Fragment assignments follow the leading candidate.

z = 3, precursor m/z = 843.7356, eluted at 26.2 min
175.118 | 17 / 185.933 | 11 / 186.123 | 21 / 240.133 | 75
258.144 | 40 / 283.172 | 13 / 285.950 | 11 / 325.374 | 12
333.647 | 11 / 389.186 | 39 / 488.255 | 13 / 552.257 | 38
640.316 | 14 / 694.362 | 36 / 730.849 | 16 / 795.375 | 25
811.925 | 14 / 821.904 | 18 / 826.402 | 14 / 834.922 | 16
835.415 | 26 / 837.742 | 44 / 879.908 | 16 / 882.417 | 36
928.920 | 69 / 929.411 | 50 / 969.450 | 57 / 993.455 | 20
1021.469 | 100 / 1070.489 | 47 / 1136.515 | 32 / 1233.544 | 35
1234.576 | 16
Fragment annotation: {"y6": 552.257, "y9": 795.375, "y10": 882.417, "y11": 969.450, "y12": 1070.489, "y13": 1233.544, "y19++": 928.920, "y21++": 1021.469, "y23++": 1136.515, "b3": 258.144, "b4": 389.186, "b5": 488.255, "b3-H2O": 240.133, "b13-NH3++": 640.316, "precursor-H2O+++": 837.742, "GK internal": 186.123}
Ranking:
1. GTVMVGKPSSHSQYTSSGSVSSSGSK (fairly confident, 90%)
Mods: none
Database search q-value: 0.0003
Protein match: Mediator of RNA polymerase II transcription subunit 1 (Med1, Q925J9)
Position in protein: 1070-1095
Protein's organism: Mus musculus
Residues whose order the peaks leave open: G1-V3, G6-K7, P8-Q13, G18-V20, S21-K26

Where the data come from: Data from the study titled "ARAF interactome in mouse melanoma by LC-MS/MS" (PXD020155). The sample is from Mus musculus. Sample conditions: strain: NRAS-mutated mouse melanoma cells; material: cultured melanoma cells; medium: HAM F-12 with 10% fetal bovine serum; extract: anti-ARAF immunoprecipitation, on-bead tryptic digest. Proteins were proteolysed with trypsin. The peptide ions were fragmented by HCD; the mass spectrometer was Q Exactive HF-X.